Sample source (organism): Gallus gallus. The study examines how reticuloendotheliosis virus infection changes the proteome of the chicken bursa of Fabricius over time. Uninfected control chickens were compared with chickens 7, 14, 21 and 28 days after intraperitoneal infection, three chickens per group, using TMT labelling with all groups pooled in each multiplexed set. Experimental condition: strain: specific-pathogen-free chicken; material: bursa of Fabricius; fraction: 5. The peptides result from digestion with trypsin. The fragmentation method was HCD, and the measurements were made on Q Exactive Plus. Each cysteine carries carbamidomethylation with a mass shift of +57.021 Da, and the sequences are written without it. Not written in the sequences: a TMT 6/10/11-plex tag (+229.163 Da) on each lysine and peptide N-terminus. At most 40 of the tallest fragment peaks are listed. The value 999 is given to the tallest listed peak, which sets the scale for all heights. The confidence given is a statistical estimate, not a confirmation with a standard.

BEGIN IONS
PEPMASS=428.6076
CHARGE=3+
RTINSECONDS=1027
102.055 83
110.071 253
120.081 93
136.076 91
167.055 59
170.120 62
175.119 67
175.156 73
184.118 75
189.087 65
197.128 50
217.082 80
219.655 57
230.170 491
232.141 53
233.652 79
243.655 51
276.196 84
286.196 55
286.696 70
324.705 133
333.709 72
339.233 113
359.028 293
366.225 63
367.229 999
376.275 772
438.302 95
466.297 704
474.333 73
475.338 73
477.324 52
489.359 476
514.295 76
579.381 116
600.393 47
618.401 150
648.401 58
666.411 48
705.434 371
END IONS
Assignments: immonium E = 102.055 | immonium H = 110.071 | b_1++ = 184.118 | int SE-CO = 189.087 | int SE = 217.082 | tag ion = 230.170 | b_2++ = 233.652 | b_4-H2O++ = 324.705 | b_4++ = 333.709 | a_1+ = 339.233 | b_1+ = 367.229 | y_1+ = 376.275 | a_2+ = 438.302 | b_2+ = 466.297 | y_2+ = 489.359 | b_3+ = 579.381 | y_3-H2O+ = 600.393 | y_3+ = 618.401 | b_4-H2O+ = 648.401 | b_4+ = 666.411 | y_4+ = 705.434
Proposed peptide: HVLSELK
Probability correct: 0.99
Formula: C53[13C]8H104N12[15N]2O15
Calculated monoisotopic mass: 1282.8015 Da
Share of listed intensity explained: 78%
From protein: Histone-lysine N-methyltransferase, H3 lysine-36 specific (NSD1, A0A8V0Y2K5)
Residues: 754-760
Taxon: Gallus gallus